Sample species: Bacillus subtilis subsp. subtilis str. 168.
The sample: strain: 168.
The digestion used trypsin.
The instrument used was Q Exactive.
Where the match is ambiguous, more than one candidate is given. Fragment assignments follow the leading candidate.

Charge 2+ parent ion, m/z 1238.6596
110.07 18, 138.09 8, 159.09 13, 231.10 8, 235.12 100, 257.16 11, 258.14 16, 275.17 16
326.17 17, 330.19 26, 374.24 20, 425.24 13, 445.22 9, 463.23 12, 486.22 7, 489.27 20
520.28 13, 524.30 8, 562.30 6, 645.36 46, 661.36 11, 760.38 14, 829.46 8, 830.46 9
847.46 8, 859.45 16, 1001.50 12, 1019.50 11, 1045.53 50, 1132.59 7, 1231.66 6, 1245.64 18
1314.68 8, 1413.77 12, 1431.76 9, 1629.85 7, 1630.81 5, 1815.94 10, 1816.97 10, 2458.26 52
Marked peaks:
imm. H: 110.07
imm. W: 159.09
b2: 235.12
y2-H2O: 257.16
y2-NH3: 258.14
y2: 275.17
int(PLD): 326.17
b3-H2O: 330.19
y3: 374.24
b4-H2O: 445.22
b4: 463.23
y4: 489.27
int(PLDVV): 524.30
b5: 562.30
y6: 645.36
b6: 661.36
y7: 760.38
b8-H2O: 829.46
b8-H2O iso1: 830.46
b8: 847.46
y8: 859.45
b10-H2O: 1001.50
b10: 1019.50
y9: 1045.53
b11: 1132.59
b12: 1231.66
y11: 1245.64
b13-H2O: 1314.68
b14-H2O: 1413.77
b14: 1431.76
y15: 1629.85
y17: 1815.94
Top candidate: HPLDVVSVGDIVTVWVDGVDVQK, secure
Modified residues: none | Elemental formula: C112H178N28O35 | Calculated mass: 2475.3009 Da | Share of listed intensity explained: 82% | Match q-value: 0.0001 | Species: Bacillus subtilis | Measured neutral mass: 2475.305 Da | Residues the ladder does not order: H1-P2, L3-D4, S7-V8, G9-D10, T13-V14, G18-V19, Q22-K23